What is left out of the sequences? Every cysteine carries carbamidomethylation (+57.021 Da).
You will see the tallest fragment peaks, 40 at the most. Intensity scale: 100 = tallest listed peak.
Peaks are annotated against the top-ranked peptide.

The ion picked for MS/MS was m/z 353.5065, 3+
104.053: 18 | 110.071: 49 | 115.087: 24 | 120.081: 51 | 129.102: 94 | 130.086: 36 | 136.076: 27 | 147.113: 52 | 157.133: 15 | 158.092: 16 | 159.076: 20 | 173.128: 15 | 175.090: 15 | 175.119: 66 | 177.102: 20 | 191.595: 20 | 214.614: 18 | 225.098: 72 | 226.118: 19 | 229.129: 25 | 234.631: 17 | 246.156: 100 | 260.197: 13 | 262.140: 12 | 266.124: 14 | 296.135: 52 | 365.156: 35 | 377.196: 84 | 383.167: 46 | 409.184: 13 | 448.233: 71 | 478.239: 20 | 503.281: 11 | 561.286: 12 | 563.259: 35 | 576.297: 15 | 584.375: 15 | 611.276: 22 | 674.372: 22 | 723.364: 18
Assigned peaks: 104.053 is Imm-M, 110.071 is Imm-H, 158.092 is y1-NH3, 159.076 is int(AS), 175.119 is y1, 225.098 is b2, 229.129 is y2-NH3, 246.156 is y2, 296.135 is b3, 365.156 is b4-H2O, 377.196 is y3, 383.167 is b4, 448.233 is y4, 478.239 is b5-H2O, 563.259 is y5, 611.276 is b6
Top candidate: SHASIDAMAR
ID confidence: 99%
PTMs: none | Molecular formula: C42H71N15O15S | Calculated mass: 1057.4975 Da | Error: +0.2 ppm | Matched intensity: 56% | Cleavages seen: 8 of 9 | Measured neutral mass: 1057.498 Da | Residues whose order the peaks leave open: S1-H2

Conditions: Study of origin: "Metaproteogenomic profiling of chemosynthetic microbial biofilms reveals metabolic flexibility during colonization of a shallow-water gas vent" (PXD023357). Recorded for this sample: organism: microbial mat metagenome (Epsilon- and Gammaproteobacteria); material: filamentous microbial biofilm; setting: shallow-water marine gas vent, about 3 m depth; extract: total protein, Laemmli buffer and urea, in-gel trypsin digest; method: label-free nanoLC-MS/MS, C18, Q Exactive HF, data-dependent acquisition. Proteins were cut into peptides with trypsin.